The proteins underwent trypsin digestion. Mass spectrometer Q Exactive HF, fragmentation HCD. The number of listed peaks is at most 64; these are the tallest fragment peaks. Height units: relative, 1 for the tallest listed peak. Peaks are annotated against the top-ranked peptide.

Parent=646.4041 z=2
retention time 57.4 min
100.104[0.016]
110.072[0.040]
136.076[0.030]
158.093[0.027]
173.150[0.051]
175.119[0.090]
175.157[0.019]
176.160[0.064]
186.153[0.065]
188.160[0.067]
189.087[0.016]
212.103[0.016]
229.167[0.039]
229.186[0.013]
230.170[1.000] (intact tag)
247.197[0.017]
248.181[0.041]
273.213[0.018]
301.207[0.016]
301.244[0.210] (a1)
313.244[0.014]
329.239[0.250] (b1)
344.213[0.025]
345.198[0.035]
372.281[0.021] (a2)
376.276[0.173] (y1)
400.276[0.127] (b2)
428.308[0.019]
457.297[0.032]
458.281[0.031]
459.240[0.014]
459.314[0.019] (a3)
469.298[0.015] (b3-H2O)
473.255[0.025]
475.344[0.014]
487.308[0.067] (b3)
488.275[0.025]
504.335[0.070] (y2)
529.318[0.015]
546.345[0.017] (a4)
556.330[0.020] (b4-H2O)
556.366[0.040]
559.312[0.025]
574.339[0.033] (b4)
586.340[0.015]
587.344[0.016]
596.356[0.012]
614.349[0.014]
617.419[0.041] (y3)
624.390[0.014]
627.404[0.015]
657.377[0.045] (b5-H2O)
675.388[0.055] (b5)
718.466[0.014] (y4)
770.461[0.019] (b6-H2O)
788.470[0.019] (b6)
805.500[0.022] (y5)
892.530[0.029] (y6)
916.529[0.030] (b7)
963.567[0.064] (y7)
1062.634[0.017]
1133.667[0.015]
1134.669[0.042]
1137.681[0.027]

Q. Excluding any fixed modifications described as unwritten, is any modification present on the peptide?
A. Yes. Modification(s): a TMT 6/10/11-plex tag on the N-terminus and a TMT 6/10/11-plex tag on K8.

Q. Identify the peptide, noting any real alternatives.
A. (tmt)-VASSTLQK(tmt), 0.99

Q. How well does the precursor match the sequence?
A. Since the calculated m/z is 646.4029, the error works out to +1.8 ppm.

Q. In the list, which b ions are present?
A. b1, b2, b3, b4, b5, b6 and b7.

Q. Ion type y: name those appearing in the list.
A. y1, y2, y3, y4, y5, y6 and y7.

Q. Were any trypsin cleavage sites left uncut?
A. None.